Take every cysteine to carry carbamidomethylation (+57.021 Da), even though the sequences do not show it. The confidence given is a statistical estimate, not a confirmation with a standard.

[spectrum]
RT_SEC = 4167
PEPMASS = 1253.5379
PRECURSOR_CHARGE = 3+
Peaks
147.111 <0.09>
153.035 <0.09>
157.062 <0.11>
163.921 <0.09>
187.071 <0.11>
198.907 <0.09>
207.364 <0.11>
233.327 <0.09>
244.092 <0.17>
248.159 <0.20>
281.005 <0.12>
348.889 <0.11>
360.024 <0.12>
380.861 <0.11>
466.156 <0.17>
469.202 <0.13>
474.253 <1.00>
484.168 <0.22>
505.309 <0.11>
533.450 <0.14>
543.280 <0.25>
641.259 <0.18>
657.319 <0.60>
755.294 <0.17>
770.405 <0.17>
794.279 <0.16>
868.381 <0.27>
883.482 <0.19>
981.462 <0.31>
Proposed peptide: EEGEGMETTDTESVSSASTYTQSLEQLLNS[Phospho]PETK
P(correct): 0.60
Matched peaks:
  147.11 y1
  187.07 internal EG
  244.09 internal GEG
  248.16 y2
  474.25 y4
  484.17 b5-H2O
  543.28 y5-H3PO4
  657.32 y6-H3PO4
  755.29 y6
  770.41 y7-H3PO4
  868.38 y7
  883.48 y8-H3PO4
  981.46 y8

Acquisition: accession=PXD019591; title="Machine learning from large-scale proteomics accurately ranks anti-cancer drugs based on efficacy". The material is from Homo sapiens. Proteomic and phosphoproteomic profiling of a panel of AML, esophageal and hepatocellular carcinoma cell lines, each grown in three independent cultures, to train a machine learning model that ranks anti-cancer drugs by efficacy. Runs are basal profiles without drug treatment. Recorded for this sample: material: cancer cell line. Digested with trypsin. The measurements were made on Q Exactive Plus.